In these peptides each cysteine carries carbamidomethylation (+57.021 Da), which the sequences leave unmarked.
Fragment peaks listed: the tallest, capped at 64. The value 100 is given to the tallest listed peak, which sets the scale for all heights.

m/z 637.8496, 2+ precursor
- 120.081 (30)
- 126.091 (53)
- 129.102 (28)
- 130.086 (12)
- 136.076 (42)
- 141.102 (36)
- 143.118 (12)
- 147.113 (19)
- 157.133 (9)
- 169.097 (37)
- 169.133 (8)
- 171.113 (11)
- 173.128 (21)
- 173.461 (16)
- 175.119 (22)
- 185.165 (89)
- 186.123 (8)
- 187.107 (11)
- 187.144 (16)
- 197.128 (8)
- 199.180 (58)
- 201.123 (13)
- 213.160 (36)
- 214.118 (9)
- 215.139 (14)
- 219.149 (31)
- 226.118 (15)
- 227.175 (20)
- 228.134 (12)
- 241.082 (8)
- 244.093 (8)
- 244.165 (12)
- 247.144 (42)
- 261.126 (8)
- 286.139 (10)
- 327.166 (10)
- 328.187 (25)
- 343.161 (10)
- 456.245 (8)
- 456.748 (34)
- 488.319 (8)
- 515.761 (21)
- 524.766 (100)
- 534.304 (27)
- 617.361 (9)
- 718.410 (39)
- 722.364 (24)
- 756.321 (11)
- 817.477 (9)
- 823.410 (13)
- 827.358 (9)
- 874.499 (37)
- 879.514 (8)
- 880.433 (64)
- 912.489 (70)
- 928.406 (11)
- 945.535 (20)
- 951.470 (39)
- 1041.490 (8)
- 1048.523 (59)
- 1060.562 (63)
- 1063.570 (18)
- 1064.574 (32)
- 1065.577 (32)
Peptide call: IIPAGTGMPVYR [near certain, 99%]
Calculated monoisotopic mass: 1273.6853 Da; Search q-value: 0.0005; Observed mass: 1273.685 Da; Residues whose order the peaks leave open: G7-M8, P9-Y11
Ions assigned:
* 136.076 = Imm-Y
* 175.119 = y1
* 199.180 = a2
* 226.118 = PAG internal
* 227.175 = b2
* 327.166 = PAGT internal
* 515.761 = y10-H2O++
* 524.766 = y10++
* 534.304 = y4
* 722.364 = y6
* 823.410 = y7
* 880.433 = y8
* 951.470 = y9
* 1048.523 = y10

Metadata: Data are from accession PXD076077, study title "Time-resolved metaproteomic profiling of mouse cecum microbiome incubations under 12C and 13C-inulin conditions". Enzymatic digestion was performed using trypsin. MS2 spectra: HCD, acquired on Orbitrap Fusion.